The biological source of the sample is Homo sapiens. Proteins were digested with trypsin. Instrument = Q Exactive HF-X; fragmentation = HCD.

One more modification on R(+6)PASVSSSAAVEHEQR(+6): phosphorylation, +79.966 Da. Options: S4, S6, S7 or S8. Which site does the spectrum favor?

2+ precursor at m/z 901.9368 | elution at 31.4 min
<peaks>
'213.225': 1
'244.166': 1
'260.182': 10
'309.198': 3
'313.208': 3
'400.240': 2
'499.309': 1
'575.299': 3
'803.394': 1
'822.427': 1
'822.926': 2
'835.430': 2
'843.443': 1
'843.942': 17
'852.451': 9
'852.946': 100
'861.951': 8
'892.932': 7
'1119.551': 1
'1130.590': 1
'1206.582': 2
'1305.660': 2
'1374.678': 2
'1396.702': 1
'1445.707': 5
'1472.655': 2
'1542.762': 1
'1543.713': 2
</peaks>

Evidence: y11 at 1206.582 and y12 at 1305.660. Fits S4. Does not fit S6. Localization to S4 is in line with y10 at 1119.551, y11 at 1206.582 and y12 at 1305.660; localization to S7 is not. y10 at 1119.551, y11 at 1206.582 and y12 at 1305.660 can be matched with the modification on S4, but not with it on S8. R(+6)PAS(ph)VSSSAAVEHEQR(+6), modified at S4.

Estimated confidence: very strong
Assigned peaks: 852.946 (p-H3PO4^2+) | 260.182 (b2) | 892.932 (p-H2O^2+) | 1445.707 (y14-H3PO4) | 313.208 (b3-H2O) | 575.299 (y4) | 309.198 (y2) | 400.240 (b4-H3PO4) | 1305.660 (y12) | 1206.582 (y11) | 1374.678 (y13-H3PO4) | 1472.655 (y13) | 1130.590 (b12-H3PO4) | 499.309 (b5-H3PO4) | 1542.762 (y15-H3PO4) | 1119.551 (y10) | 1396.702 (b14-H3PO4)